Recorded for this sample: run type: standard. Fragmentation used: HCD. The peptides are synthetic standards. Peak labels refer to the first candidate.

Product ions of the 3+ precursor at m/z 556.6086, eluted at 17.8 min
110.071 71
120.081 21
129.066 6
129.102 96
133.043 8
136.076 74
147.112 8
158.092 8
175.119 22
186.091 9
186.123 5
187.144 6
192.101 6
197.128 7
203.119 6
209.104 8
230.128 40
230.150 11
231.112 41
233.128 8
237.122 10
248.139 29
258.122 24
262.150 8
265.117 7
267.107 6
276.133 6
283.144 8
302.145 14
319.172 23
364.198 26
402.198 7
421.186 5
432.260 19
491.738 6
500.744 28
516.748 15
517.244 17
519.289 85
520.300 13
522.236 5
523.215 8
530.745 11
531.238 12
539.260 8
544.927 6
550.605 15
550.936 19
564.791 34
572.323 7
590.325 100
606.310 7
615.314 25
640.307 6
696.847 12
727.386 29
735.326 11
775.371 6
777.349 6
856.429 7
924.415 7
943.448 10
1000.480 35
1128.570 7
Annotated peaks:
  110.071 imm. H
  120.081 imm. F
  136.076 imm. Y
  158.092 y1-NH3
  175.119 y1
  186.123 int KG
  209.104 int HA
  230.150 int TK
  237.122 int YT-CO
  248.139 a2
  258.122 b2-H2O
  262.150 y2
  265.117 int YT
  267.107 int EH
  276.133 b2
  302.145 y3-NH3
  319.172 y3
  364.198 y7²⁺
  402.198 int KGSE
  421.186 b3-H2O
  432.260 y4
  491.738 y10-H2O²⁺
  500.744 y10²⁺
  519.289 y5
  522.236 b4-H2O
  523.215 b4-NH3
  530.745 b9-H2O²⁺
  531.238 b9-NH3²⁺
  550.605 prec-H2O³⁺
  550.936 prec-NH3³⁺
  564.791 y11²⁺
  572.323 y6-H2O
  590.325 y6
  606.310 y12-H2O²⁺
  615.314 y12²⁺
  696.847 y13²⁺
  727.386 y7
  856.429 y8
  924.415 b8-NH3
  943.448 y9
  1000.480 y10
  1128.570 y11
What it could be:
* QFYTKGSEHASIGSR	99%
Monoisotopic mass: 1666.8063 Da
Error: -1.4 ppm
Matched intensity: 72%
Bond coverage: 13 of 14
Order taken from the database: Q1-F2